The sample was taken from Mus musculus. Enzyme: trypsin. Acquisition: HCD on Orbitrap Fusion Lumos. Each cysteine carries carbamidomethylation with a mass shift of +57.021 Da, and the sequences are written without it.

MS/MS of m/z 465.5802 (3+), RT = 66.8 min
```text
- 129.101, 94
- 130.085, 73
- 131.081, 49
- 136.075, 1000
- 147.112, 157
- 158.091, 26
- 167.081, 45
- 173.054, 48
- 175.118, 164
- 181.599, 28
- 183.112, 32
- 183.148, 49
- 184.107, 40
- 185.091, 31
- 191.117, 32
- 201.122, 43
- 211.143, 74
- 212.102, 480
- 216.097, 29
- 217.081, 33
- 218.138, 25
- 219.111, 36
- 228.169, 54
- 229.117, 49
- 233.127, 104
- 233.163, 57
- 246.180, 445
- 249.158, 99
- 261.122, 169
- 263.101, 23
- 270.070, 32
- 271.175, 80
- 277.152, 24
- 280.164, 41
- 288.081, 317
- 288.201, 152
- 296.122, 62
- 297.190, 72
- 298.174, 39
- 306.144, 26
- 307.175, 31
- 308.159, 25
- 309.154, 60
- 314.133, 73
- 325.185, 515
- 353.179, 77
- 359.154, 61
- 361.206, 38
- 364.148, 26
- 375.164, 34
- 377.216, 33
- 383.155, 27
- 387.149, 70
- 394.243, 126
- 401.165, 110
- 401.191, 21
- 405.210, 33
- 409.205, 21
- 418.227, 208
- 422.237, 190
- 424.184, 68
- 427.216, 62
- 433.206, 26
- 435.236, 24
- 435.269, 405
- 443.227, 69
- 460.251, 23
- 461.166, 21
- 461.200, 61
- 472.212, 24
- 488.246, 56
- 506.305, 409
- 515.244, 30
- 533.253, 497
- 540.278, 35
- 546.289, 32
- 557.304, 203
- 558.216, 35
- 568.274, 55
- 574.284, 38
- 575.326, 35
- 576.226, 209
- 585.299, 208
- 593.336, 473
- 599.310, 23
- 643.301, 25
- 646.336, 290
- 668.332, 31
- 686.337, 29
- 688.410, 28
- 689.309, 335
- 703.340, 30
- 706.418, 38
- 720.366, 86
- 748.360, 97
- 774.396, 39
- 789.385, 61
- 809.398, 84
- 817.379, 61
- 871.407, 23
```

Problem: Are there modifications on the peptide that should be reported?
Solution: No modification to report.

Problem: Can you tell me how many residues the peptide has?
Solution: It has 12 residues.

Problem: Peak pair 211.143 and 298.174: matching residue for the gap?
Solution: The residue mass of serine (S) is 87.032, which matches the gap of 87.031.

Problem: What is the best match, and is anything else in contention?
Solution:
- LPSEFDLSAFLR - confident

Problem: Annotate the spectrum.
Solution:
- y1-NH3, 158.091
- y1, 175.118
- a2, 183.148
- b2, 211.143
- y3²⁺, 218.138
- y2-NH3, 271.175
- b3-H2O, 280.164
- y2, 288.201
- internal-PSE-H2O, 296.122
- b3, 298.174
- internal-SAF, 306.144
- internal-PSE, 314.133
- internal-SEF, 364.148
- b4-H2O, 409.205
- b4, 427.216
- y3, 435.269
- internal-PSEF, 461.200
- y4, 506.305
- y9-H2O²⁺, 540.278
- a5, 546.289
- b5, 574.284
- y5-H2O, 575.326
- internal-PSEFD, 576.226
- y5, 593.336
- y6-H2O, 688.410
- b6, 689.309
- y6, 706.418
- b8-H2O, 871.407

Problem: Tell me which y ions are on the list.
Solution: y1, y2, y3, y4, y5 and y6.

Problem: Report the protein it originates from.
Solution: Beta-galactosidase (lacZ, P00722, Escherichia coli), residues 168 to 179.

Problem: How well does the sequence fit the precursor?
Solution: Computed m/z 465.5820, giving -3.9 ppm error.